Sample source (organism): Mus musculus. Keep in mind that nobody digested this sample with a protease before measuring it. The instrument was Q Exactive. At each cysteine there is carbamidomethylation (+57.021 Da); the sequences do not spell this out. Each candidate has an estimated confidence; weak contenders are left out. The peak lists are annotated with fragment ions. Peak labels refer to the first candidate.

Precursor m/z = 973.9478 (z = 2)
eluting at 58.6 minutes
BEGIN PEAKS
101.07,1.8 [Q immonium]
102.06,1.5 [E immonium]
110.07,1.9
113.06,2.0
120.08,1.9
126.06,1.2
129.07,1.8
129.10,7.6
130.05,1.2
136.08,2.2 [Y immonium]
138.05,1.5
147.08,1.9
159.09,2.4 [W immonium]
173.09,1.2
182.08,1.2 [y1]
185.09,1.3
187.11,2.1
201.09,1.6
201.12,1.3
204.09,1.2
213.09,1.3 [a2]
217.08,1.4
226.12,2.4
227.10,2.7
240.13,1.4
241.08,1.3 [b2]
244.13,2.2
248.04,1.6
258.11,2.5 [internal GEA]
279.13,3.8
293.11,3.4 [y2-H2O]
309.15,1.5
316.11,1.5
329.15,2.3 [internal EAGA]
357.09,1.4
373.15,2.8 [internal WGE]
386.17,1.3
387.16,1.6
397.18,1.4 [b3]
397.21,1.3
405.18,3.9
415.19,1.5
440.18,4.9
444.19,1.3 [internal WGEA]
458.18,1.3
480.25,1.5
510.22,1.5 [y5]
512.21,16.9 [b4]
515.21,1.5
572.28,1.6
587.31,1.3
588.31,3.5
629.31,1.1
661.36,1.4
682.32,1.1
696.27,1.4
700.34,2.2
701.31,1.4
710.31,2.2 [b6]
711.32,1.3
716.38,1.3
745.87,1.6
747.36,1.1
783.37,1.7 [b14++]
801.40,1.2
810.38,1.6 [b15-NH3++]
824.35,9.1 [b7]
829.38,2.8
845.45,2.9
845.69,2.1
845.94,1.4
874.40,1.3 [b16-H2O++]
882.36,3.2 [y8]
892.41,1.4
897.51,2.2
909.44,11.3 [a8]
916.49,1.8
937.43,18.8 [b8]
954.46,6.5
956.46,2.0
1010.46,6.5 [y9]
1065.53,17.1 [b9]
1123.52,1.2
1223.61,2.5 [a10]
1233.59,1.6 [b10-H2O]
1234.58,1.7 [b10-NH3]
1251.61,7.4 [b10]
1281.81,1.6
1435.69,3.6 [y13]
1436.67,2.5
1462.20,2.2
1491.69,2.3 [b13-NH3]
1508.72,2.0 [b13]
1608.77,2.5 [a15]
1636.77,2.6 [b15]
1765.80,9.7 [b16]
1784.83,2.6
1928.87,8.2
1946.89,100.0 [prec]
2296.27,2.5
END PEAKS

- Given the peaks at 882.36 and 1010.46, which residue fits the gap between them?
  It works out to 128.10, which fits lysine (K) (residue mass 128.09).

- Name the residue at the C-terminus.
  The residue is tyrosine (Y).

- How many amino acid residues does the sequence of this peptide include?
  Peptide length = 17 residues.

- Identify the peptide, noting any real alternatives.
  [-17.0265]-QERDPTNIKWGEAGAEY 99%